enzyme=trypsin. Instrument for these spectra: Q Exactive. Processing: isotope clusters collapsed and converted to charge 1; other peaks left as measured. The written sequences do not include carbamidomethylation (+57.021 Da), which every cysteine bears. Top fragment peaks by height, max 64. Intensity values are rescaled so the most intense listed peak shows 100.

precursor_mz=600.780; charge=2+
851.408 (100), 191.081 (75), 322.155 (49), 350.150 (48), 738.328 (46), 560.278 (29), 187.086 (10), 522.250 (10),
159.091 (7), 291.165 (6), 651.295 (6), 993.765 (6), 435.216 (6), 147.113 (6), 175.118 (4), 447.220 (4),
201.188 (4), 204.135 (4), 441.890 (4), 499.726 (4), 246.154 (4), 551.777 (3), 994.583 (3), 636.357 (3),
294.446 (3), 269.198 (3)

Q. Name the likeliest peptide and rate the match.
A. YWLSESSGSGK (99%)

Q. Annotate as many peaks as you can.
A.
147.113 y1
204.135 y2
291.165 y3
435.216 y5
522.250 y6
651.295 y7
738.328 y8
851.408 y9
350.150 b2
322.155 a2
159.091 Imm-W

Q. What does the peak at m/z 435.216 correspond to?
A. The signal at m/z 435.216 is annotated y5: the last 5 residues (SGSGK), charge 1+.

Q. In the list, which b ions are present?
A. b2.

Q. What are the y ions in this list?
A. y1, y2, y3, y5, y6, y7, y8 and y9.

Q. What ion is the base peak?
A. The peak at m/z 851.408 is assigned to y9, which represents the last 9 residues (LSESSGSGK), charge 1+.